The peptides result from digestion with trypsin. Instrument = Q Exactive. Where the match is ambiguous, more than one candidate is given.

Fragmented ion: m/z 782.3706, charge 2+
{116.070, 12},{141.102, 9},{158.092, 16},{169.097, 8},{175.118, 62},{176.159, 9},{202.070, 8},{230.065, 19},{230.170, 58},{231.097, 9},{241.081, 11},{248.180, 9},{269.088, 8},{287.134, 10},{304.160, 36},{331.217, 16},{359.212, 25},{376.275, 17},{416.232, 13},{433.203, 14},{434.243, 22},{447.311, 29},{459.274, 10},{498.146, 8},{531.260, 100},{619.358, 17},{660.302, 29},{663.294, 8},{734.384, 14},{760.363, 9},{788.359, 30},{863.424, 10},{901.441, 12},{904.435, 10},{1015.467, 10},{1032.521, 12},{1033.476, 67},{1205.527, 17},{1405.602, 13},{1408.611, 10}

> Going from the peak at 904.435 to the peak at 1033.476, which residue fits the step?
The gap comes to 129.041. The residue that fits is glutamate (E), residue mass 129.043.

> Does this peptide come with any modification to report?
Yes, the peptide has a TMT 6/10/11-plex tag on the N-terminus and deamidation on N3.

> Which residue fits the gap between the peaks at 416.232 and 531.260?
The separation is 115.028, consistent with asparagine (N) with deamidation at residue mass 115.027.

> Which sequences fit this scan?
[+229.1629]-EGN[+0.9840]EQLTEEER (firm)

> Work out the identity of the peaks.
y1+	175.118
y2+	304.160
y3+	433.203
y5+	663.294
y7+	904.435
y8+	1033.476
y10+	1205.527
b1+	359.212
b2+	416.232
b3+	531.260
b4+	660.302
b5+	788.359
b6+	901.441
y1-NH3+	158.092
y2-NH3+	287.134
y8-H2O+	1015.467
a1+	331.217
a5+	760.363
int(TE)	231.097
tag ion	230.170

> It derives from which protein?
ATPase family gene 2 protein homolog A (AFG2A, Q8NB90), residues 298 to 308.

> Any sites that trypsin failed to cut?
Count: 0.

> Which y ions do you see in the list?
y1, y2, y3, y5, y7, y8 and y10.

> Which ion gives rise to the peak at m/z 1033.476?
m/z 1033.476 = y8+; the last 8 residues (EQLTEEER), charge 1+.